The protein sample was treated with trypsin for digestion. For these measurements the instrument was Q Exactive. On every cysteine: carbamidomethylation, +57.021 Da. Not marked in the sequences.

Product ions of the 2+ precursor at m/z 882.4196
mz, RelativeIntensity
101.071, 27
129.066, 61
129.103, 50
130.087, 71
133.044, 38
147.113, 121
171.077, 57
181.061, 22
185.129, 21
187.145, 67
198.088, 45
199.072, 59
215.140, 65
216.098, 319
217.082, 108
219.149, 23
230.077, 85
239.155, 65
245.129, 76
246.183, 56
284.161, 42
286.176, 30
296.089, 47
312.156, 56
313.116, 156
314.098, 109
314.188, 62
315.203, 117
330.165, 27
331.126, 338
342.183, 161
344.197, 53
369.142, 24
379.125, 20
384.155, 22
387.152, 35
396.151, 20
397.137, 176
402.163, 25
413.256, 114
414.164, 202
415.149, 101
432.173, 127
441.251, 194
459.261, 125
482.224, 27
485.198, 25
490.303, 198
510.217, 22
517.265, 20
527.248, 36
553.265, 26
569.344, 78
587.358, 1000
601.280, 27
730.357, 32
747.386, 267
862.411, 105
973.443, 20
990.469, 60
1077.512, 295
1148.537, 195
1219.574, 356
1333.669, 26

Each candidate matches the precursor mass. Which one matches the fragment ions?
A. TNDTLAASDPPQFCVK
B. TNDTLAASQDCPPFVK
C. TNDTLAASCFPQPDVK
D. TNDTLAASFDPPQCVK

B (TNDTLAASQDCPPFVK).

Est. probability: 99%
What each peak is: y_1 at 147.113, y_2 at 246.183, y_4 at 490.303, y_5 at 587.358, y_6 at 747.386, y_7 at 862.411, y_8 at 990.469, y_9 at 1077.512, y_10 at 1148.537, y_11 at 1219.574, b_2 at 216.098, b_3 at 331.126, b_4 at 432.173, y_1-H2O at 129.103, y_1-NH3 at 130.087, y_6-NH3 at 730.357, y_8-NH3 at 973.443, y_11-H2O^2 at 601.280, b_2-H2O at 198.088, b_2-NH3 at 199.072, b_3-H2O at 313.116, b_3-NH3 at 314.098, b_4-H2O at 414.164, b_4-NH3 at 415.149, b_5-H2O at 527.248, int. LA at 185.129, int. TL-CO at 187.145, int. TL at 215.140, int. DT at 217.082, int. ND at 230.077, int. PF at 245.129, int. TLA at 286.176, int. DTL-H2O at 312.156, int. DTL at 330.165, int. PPF at 342.183, int. PFV at 344.197, int. ASQD at 402.163, int. PPFV at 441.251, immonium Q at 101.071, immonium C(cam) at 133.044